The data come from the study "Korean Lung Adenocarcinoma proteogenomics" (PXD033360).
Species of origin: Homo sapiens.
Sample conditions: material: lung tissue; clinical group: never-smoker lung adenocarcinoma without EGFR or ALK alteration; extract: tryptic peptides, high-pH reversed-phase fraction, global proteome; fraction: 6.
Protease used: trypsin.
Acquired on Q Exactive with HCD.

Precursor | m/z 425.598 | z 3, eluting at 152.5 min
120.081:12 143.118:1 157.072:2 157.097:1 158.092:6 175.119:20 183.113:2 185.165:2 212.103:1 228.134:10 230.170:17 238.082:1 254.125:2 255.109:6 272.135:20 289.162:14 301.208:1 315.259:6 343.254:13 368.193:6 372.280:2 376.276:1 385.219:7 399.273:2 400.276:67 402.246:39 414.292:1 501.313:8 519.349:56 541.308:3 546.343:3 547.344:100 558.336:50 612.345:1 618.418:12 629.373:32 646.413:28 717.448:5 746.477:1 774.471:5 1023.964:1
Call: (+229.16)-LGFVAGVINR
Match confidence: high, 99%
Other contenders: -
PTMs: a TMT 6/10/11-plex tag on the N-terminus
Elemental formula: C56[13C]4H100N15[15N]O14
Theoretical neutral mass: 1273.7709 Da
Explained intensity: 94%
Backbone bonds with an ion: 9 of 9
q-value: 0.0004
Source protein: V-type proton ATPase 116 kDa subunit a 1 (ATP6V0A1, Q93050)
Residues: 168-177
Protein's organism: Homo sapiens
Observed mass: 1273.772 Da
Order not fixed by the main ion series: none
Ions assigned: 120.081 = immonium F; 157.097 = int(GV); 158.092 = y1-NH3; 175.119 = y1; 228.134 = int(IN); 230.170 = intact tag; 272.135 = y2-NH3; 289.162 = y2; 315.259 = a1; 343.254 = b1; 372.280 = a2; 385.219 = y3-NH3; 400.276 = b2; 402.246 = y3; 501.313 = y4; 519.349 = a3; 541.308 = y5-NH3; 547.344 = b3; 558.336 = y5; 612.345 = y6-NH3; 618.418 = a4; 629.373 = y6; 646.413 = b4; 717.448 = b5; 746.477 = a6; 774.471 = b6